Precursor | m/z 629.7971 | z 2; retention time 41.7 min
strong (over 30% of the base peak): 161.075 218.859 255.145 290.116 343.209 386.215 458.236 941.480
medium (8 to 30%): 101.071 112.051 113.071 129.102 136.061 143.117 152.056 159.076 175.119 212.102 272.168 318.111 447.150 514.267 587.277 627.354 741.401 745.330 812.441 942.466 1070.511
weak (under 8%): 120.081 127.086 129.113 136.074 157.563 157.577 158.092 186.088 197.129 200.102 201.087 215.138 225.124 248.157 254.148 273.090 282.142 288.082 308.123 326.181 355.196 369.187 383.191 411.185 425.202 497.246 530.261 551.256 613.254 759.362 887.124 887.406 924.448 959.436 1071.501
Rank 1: [Carbamidomethyl]-MEEANIQPNR
ID confidence: 0.75
Alternatives: ME[Carbamidomethyl]EANIQPNR, 0.15
Protein match: Leucine-rich PPR motif-containing protein, mitochondrial (LRPPRC, P42704)
Observed mass: 1257.580 Da
Fragment annotation (first sequence): 101.07 (Q immonium), 129.11 (R immonium), 158.09 (y1-17), 161.08 (a1), 175.12 (y1), 290.12 (a2), 318.11 (b2), 369.19 (y3-17), 386.22 (y3), 447.15 (b3), 497.25 (y4-17), 514.27 (y4), 627.35 (y5), 741.40 (y6), 745.33 (b6), 812.44 (y7), 924.45 (y8-17), 941.48 (y8), 1070.51 (y9)

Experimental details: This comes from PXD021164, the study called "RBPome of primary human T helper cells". Organism(s): Homo sapiens. Sample conditions: material: CD4+ T helper cells (TH0 culture); treatment: UV crosslinking; extract: oligo-dT RNA interactome capture eluate, RNase treated. The proteins had been digested by trypsin. Instrument: Q Exactive HF; fragmentation: HCD.